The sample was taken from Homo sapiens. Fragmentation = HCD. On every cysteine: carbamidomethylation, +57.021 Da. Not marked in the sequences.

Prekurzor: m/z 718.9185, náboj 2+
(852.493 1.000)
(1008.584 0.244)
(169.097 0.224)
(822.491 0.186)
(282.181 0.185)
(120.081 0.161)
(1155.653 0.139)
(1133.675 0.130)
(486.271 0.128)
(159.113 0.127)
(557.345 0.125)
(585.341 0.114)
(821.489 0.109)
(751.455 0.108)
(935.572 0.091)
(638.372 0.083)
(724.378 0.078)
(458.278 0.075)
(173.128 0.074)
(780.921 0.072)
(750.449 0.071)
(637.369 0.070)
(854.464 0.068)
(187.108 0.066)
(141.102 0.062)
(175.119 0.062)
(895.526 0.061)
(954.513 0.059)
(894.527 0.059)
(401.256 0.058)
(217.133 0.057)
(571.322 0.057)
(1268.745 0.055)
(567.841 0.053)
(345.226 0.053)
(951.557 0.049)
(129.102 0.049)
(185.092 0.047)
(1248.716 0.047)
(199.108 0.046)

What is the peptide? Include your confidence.
PALFGVPLAPEGIR (99%)

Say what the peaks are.
y1 175.119
y3 345.226
y5 571.322
y8 852.493
y9 951.557
y10 1008.584
y11 1155.653
y12 1268.745
b2 169.097
b3 282.181
b5 486.271
b6 585.341
a2 141.102
a5 458.278
a6 557.345
imm F 120.081